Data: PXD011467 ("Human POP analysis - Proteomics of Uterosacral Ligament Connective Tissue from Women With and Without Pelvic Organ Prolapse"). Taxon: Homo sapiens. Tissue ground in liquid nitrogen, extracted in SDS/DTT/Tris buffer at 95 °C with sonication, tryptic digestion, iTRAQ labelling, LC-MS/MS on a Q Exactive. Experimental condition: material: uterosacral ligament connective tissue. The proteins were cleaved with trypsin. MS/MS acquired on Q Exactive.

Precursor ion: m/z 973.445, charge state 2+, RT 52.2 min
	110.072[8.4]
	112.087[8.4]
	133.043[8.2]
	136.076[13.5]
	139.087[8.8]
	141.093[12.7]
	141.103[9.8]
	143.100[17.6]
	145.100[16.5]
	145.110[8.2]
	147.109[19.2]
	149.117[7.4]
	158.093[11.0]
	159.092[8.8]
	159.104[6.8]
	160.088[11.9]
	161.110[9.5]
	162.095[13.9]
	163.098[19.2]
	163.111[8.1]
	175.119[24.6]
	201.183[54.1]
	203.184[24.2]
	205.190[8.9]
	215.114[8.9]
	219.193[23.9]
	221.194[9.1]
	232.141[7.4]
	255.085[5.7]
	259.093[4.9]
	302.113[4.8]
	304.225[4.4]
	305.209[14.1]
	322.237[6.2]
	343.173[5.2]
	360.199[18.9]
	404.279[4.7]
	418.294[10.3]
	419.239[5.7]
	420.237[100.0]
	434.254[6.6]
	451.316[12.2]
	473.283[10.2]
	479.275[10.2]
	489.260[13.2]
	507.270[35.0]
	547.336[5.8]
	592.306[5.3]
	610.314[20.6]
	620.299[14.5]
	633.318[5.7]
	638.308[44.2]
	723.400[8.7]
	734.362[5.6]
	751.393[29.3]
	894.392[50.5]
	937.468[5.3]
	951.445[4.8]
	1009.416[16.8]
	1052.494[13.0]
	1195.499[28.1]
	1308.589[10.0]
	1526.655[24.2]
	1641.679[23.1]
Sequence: [+304.2054]-DSMIWDC[+57.0215]TC[+57.0215]IGAGR
Conf.: secure
Modifications: an iTRAQ 8-plex tag on the N-terminus, carbamidomethylation on C7 and carbamidomethylation on C9; Formula: C73[13C]7H128N23[15N]O26S3; Intensity explained: 56%; Backbone bonds with an ion: 12 of 13; Species: Homo sapiens
Matched peaks: 175.119 y1, 232.141 y2, 360.199 y4, 473.283 y5, 633.318 y6, 734.362 y7, 894.392 y8, 1009.416 y9, 1195.499 y10, 1308.589 y11, 1526.655 y13, 420.237 b1, 507.270 b2, 638.308 b3, 751.393 b4, 937.468 b5, 1052.494 b6, 158.093 y1-NH3, 215.114 y2-NH3, 343.173 y4-NH3, 489.260 b2-H2O, 620.299 b3-H2O, 479.275 a2, 610.314 a3, 723.400 a4, 302.113 int WD, 112.087 imm. R-NH3, 133.043 imm. C(cam), 159.092 imm. W